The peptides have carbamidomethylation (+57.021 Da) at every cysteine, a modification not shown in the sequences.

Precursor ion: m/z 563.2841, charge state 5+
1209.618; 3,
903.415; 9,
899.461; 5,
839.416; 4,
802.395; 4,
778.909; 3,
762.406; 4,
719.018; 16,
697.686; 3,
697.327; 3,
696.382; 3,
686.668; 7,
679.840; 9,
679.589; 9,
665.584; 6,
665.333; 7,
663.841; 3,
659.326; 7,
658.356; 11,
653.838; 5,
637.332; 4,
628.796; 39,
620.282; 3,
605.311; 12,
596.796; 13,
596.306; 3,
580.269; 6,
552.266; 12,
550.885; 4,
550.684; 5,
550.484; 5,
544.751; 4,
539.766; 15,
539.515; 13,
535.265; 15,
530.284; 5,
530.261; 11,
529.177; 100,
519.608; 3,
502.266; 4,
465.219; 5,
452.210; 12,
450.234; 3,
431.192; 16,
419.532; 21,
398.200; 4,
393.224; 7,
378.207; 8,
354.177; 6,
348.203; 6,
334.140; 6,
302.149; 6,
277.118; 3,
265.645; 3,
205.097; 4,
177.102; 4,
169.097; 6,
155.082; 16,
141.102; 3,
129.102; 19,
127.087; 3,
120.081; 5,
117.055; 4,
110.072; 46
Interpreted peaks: 110.072 [immonium H]; 120.081 [immonium F]; 127.087 [a2]; 141.102 [internal PA-CO]; 155.082 [b2]; 169.097 [internal PA]; 177.102 [internal GF-CO]; 205.097 [internal GF]; 265.645 [y4++]; 277.118 [internal FE]; 302.149 [b3]; 334.140 [internal GFE]; 348.203 [internal PLH]; 354.177 [internal PAAN]; 378.207 [b7++]; 393.224 [y3]; 419.532 [y11+++]; 431.192 [b4]; 452.210 [y7++]; 465.219 [y12+++]; 502.266 [a5]; 519.608 [b14+++]; 530.261 [b5]; 530.284 [y4]; 535.265 [y14+++]; 544.751 [y9++]; 550.484 [parent-CH4SO^5]; 550.684 [parent-CH4SO^5 isotope]; 550.885 [parent-CH4SO^5 2nd isotope]; 552.266 [internal PPELD]; 580.269 [y10++]; 596.306 [b11-H2O++]; 596.796 [b11-NH3++]; 605.311 [b11++]; 620.282 [y11-NH3++]; 628.796 [y11++]; 637.332 [b18+++]; 653.838 [b12++]; 658.356 [b6]; 659.326 [y5]; 686.668 [y18+++]; 697.327 [y12++]; 719.018 [y19+++]; 778.909 [b14++]; 802.395 [y14++]; 839.416 [y7-CH4SO]; 903.415 [y7]; 1209.618 [b11]
Likeliest peptide: PGFEVKPPELDPLHPAANPM[Oxidation]EHFAR (confidence 99%)
Formula: C128H190N34O36S | Matched intensity: 66% | Cleavages seen: 16 of 24 | Source protein: Arginine-glutamic acid dipeptide repeats protein (RERE, Q9P2R6)

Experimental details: The biological material was derived from Homo sapiens. Sample conditions: strain: U2OS; material: cells; extract: SUMO-modified peptides enriched; method: Q Exactive HF, fractionated; fraction: fraction 5. The sample was digested using trypsin. For these spectra the fragmentation method was HCD.